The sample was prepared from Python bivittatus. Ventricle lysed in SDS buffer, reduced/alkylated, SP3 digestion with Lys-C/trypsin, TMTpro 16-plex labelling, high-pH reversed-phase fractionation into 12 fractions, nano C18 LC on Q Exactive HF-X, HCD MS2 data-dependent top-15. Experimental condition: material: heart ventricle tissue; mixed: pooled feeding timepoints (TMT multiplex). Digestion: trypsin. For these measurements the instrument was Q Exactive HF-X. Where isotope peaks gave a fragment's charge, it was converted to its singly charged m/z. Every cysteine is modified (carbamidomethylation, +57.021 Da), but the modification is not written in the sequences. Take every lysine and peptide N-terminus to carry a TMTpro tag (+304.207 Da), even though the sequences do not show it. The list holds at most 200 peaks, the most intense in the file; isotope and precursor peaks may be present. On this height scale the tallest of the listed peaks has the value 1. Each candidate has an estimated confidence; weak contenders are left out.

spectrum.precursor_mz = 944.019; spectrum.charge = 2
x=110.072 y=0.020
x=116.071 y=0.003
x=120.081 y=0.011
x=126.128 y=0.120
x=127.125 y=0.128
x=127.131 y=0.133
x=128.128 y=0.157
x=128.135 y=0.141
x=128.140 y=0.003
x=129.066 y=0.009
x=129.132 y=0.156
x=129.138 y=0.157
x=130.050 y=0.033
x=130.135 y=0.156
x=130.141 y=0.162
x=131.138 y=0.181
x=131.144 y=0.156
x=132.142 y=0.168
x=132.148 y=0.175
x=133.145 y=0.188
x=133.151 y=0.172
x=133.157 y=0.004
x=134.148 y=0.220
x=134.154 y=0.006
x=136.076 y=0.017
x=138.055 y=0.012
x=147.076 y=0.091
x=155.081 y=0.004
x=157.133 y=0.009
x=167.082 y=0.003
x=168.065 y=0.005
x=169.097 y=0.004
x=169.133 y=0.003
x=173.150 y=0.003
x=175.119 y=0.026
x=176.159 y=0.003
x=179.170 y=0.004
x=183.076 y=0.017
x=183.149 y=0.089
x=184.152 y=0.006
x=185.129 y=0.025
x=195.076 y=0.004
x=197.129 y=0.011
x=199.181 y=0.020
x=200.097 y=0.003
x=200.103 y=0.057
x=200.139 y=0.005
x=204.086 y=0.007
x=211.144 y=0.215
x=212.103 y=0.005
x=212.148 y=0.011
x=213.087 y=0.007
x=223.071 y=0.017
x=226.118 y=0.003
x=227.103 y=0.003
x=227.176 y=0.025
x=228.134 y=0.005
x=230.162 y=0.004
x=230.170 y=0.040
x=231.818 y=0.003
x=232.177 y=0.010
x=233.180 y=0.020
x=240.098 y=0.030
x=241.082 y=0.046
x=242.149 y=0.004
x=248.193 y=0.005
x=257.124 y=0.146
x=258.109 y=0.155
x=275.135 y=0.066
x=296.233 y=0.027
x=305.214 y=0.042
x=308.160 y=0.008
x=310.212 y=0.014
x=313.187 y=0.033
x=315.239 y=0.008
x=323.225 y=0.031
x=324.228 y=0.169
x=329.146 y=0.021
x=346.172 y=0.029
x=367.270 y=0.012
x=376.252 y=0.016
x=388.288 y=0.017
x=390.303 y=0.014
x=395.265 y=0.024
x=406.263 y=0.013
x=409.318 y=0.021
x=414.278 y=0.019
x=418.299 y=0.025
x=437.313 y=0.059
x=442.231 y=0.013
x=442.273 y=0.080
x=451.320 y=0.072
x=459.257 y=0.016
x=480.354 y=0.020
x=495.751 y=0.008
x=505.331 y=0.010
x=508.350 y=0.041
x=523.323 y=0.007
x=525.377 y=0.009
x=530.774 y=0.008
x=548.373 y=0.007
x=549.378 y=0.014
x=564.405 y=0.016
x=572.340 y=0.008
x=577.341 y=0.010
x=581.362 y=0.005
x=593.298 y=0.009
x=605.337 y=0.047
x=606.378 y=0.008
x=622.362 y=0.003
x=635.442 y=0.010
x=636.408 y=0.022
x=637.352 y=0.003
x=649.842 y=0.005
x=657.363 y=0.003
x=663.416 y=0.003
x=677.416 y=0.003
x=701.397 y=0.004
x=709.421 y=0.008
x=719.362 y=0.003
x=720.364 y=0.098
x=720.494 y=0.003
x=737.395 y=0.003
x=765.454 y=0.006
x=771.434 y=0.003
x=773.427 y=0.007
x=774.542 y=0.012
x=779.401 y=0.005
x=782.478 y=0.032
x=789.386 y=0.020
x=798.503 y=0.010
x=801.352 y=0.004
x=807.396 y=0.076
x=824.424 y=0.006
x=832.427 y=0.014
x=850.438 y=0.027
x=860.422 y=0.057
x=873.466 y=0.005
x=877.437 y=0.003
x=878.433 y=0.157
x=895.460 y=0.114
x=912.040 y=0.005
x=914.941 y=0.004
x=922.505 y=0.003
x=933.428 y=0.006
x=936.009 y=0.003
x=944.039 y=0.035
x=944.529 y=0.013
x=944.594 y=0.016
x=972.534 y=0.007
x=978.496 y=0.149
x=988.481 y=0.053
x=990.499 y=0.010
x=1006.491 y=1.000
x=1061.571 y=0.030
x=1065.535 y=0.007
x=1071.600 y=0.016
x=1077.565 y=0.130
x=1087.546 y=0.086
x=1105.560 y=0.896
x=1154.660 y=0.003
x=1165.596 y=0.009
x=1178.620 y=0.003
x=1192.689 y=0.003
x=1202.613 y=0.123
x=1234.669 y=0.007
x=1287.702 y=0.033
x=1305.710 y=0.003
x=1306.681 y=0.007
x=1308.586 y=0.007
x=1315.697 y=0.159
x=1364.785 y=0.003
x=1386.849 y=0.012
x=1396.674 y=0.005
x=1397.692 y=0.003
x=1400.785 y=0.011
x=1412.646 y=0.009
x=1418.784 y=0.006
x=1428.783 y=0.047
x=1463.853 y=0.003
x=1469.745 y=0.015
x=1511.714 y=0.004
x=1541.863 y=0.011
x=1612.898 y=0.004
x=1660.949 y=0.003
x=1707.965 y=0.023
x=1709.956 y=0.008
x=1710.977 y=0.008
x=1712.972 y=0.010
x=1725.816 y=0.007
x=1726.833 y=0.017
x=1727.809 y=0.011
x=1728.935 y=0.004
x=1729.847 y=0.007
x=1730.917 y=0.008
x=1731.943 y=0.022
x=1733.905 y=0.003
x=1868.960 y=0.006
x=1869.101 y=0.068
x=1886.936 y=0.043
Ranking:
1. HYDSAQVPLILAQQ	99%
Formula: C79[13C]7H136N20[15N]2O25
Monoisotopic mass: 1886.0223 Da
Intensity explained: 83%
Backbone bonds with an ion: 13 of 13
From protein: Alpha-sarcoglycan isoform X1 (SGCA, A0A9F2NVR6)
Neutral mass: 1886.023 Da
Order not shown by the fragments: none
Annotated peaks: 147.076 is y1 | 275.135 is y2 | 346.172 is y3 | 459.257 is y4 | 572.340 is y5 | 782.478 is y7 | 442.273 is b1 | 605.337 is b2 | 720.364 is b3 | 807.396 is b4 | 878.433 is b5 | 1006.491 is b6 | 1105.560 is b7 | 1202.613 is b8 | 1315.697 is b9 | 1428.783 is b10 | 1541.863 is b11 | 771.434 is b11++ | 1612.898 is b12 | 129.066 is y1-H2O | 257.124 is y2-H2O | 258.109 is y2-NH3 | 329.146 is y3-NH3 | 442.231 is y4-NH3 | 765.454 is y7-NH3 | 789.386 is b4-H2O | 860.422 is b5-H2O | 988.481 is b6-H2O | 1087.546 is b7-H2O | 593.298 is b8-NH3++ | 649.842 is b9-NH3++ | 414.278 is a1 | 577.341 is a2 | 779.401 is a4 | 850.438 is a5 | 978.496 is a6 | 1077.565 is a7 | 1287.702 is a9 | 1400.785 is a10 | 157.133 is internal LA-CO | 169.133 is internal VP-CO | 183.149 is internal PL-CO | 185.129 is internal LA | 197.129 is internal VP | 199.181 is internal LI-CO | 200.103 is internal AQ | 200.139 is internal QV-CO | 211.144 is internal PL | 227.176 is internal LI | 228.134 is internal QV | 310.212 is internal VPL | 313.187 is internal LAQ | 324.228 is internal PLI | 437.313 is internal PLIL | 508.350 is internal PLILA | 636.408 is internal PLILAQ | 110.072 is imm. H | 136.076 is imm. Y | 305.214 is intact tag | 126.128 is reporter | 127.125 is reporter | 127.131 is reporter | 128.128 is reporter | 128.135 is reporter | 128.140 is reporter | 129.132 is reporter | 129.138 is reporter | 130.135 is reporter | 130.141 is reporter | 131.138 is reporter | 131.144 is reporter | 132.142 is reporter | 132.148 is reporter | 133.145 is reporter | 133.151 is reporter | 133.157 is reporter | 134.148 is reporter | 134.154 is reporter | 184.152 is internal PL-CO isotope | 212.148 is internal PL isotope